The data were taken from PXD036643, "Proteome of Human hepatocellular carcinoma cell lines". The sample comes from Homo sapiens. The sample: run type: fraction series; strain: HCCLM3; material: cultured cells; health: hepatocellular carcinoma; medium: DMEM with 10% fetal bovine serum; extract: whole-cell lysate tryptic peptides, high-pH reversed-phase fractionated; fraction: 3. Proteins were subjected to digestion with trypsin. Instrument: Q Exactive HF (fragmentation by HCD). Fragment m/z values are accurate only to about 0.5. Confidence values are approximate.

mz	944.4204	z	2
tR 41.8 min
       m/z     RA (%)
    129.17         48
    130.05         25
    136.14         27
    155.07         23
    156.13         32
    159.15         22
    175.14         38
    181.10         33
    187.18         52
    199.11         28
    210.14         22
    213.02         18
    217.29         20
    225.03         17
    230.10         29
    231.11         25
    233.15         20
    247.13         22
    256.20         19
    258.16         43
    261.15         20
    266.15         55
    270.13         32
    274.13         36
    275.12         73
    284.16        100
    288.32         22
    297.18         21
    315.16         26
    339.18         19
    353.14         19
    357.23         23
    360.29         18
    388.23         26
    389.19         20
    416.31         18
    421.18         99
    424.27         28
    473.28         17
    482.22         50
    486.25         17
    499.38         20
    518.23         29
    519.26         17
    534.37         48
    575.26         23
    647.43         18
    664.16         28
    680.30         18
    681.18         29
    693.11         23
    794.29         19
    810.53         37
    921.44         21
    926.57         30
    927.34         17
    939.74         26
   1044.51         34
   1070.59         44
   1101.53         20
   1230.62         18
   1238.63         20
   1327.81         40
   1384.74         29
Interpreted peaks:
284.16 → y2
421.18 → y3
534.37 → y4
647.43 → y5
810.53 → y6
1070.59 → y8
1230.62 → y9
1327.81 → y10
1384.74 → y11
693.11 → y11^2
274.13 → b3
129.17 → y1-H2O
266.15 → y2-H2O
199.11 → b2-H2O
256.20 → b3-H2O
486.25 → b5-H2O
136.14 → immonium Y
Peptide call: ESGETGPC(+57.02)MEYLLHHK
Certainty: secure
Formula: C80H122N22O27S2; Precursor error: -1.5 ppm; Bond coverage: 10 of 15; Precursor neutral mass: 1886.826 Da; Order not shown by the fragments: E1-G3, E4-T5, M9-E10, H15-K16